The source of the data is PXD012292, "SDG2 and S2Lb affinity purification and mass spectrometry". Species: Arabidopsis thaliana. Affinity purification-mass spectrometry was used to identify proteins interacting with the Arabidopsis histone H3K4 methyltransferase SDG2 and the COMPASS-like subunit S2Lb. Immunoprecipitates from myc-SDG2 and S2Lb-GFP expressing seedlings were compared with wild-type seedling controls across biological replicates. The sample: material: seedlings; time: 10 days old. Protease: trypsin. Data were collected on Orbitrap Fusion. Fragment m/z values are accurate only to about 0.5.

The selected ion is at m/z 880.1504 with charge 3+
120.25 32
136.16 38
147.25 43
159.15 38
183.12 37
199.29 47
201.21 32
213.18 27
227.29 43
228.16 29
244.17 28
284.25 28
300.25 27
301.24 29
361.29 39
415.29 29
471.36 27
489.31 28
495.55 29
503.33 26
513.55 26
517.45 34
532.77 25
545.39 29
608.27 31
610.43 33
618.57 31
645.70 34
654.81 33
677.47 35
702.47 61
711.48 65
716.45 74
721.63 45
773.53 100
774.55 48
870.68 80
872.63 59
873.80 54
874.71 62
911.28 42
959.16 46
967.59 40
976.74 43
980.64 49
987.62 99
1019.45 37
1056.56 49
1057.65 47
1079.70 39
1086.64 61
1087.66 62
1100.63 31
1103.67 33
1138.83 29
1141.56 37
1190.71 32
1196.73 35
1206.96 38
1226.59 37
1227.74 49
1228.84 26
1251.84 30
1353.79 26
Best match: ILETYKGFEGLTSLVDVGGGIGATLK [near certain]
Mods: none | Molecular formula: C120H196N28O38 | Calculated mass: 2637.4265 Da | Error: +1.1 ppm | Backbone bonds with an ion: 12 of 25 | Neutral mass: 2637.429 Da
Fragment matches:
m/z 773.53: y9
m/z 987.62: y11
m/z 716.45: y8
m/z 1086.64: y12
m/z 872.63: y10
m/z 774.55: y9 13C
m/z 199.29: a2
m/z 147.25: y1
m/z 227.29: b2
m/z 361.29: y3
m/z 136.16: imm Y
m/z 1206.96: y24 2+
m/z 1019.45: b20 2+
m/z 120.25: imm F
m/z 1251.84: b11
m/z 415.29: y4-NH3
m/z 1138.83: b10
m/z 489.31: y5
m/z 471.36: y5-H2O